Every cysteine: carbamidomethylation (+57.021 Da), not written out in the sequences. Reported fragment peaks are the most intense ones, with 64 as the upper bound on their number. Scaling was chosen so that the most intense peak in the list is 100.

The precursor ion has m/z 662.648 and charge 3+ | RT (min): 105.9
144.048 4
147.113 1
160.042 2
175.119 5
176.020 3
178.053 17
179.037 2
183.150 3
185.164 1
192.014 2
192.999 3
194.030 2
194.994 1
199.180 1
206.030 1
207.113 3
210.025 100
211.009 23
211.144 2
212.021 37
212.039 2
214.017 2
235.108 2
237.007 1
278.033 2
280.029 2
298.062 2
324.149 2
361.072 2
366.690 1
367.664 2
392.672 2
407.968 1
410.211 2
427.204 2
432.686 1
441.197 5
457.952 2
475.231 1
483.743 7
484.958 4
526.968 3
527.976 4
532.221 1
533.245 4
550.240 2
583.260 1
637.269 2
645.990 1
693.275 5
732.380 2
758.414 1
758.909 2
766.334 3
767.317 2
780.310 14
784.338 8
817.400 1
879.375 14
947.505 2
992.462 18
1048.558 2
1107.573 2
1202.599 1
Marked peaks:
mz,ion
175.119,y1 +R
533.245,y4 +GWD
693.275,y5 +C
780.310,y6 +S
879.375,y7 +V
992.462,y8 +I
1202.599,y10 +PI
235.108,b2 +FS
583.260,b5 +PNH
784.338,b7 +SN
392.672,b7^2
441.197,b8^2 +P
766.334,b7-18
767.317,b7-17
432.686,b8-17^2
207.113,a2
550.240,int. PNHSN
Peptide candidates:
1. FSPNHSNPIIVSCGWDR: high
Molecular formula: C87H128N26O26S
Monoisotopic mass: 1984.9214 Da
Intensity explained: 26%
Bonds covered: 10 of 16
Organism: Drosophila melanogaster
Measured neutral mass: 1984.922 Da

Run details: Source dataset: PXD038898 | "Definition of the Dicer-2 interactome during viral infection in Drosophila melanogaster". The origin of the sample is Drosophila melanogaster. Conditions of this sample: material: whole adult flies; extract: anti-GFP immunoprecipitate. Proteolytic enzyme: trypsin. Acquisition was done on Q Exactive.